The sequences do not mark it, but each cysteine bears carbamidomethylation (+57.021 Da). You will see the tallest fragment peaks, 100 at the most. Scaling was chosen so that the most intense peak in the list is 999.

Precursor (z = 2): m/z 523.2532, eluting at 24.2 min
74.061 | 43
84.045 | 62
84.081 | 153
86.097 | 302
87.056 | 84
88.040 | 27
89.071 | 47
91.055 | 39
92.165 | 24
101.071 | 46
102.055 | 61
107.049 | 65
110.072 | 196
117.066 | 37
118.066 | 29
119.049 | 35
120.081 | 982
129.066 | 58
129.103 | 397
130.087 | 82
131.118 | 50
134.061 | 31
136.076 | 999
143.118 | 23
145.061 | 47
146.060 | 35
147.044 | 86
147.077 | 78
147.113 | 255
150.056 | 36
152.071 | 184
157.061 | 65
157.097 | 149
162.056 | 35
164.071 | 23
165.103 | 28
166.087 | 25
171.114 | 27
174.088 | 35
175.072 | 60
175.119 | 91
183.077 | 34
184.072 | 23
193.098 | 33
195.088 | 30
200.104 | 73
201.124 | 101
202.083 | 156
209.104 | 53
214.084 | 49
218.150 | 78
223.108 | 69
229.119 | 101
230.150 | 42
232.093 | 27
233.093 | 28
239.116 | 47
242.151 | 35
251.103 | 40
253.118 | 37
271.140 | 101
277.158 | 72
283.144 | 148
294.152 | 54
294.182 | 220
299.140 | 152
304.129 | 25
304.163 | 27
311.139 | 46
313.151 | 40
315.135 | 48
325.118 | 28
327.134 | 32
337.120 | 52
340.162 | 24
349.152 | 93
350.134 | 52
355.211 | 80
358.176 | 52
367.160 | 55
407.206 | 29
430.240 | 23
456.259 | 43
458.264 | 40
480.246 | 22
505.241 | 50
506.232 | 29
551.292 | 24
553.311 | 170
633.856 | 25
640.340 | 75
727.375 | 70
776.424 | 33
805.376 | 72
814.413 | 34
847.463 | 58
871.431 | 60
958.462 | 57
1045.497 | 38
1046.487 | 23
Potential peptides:
1. SSGSSSPTHAK (99%)
Formula: C41H68N14O18
Precursor error: +7.9 ppm
Matched intensity: 27%
Bonds covered: 10 of 10
Protein match: Claudin-11 (Cldn11, Q60771)
Location: 193-203
Protein's organism: Mus musculus
Identified fragments:
74.061: Imm-T
84.081: Imm-K-NH3
110.072: Imm-H
129.103: y1-H2O
130.087: y1-NH3
147.077: a2
147.113: y1
157.061: b2-H2O
175.072: b2
201.124: y2-NH3
214.084: b3-H2O
218.150: y2
232.093: b3
277.158: y5 2+
355.211: y3
456.259: y4
553.311: y5
640.340: y6
727.375: y7
814.413: y8
871.431: y9
958.462: y10
1045.497: precursor

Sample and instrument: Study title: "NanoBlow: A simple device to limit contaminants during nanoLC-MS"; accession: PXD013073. organism=Mus musculus. Conditions of this sample: material: brain tryptic digest; dose: 100 ng peptide injected. For digestion, trypsin was used. Precursors were fragmented using HCD; instrument: Q Exactive.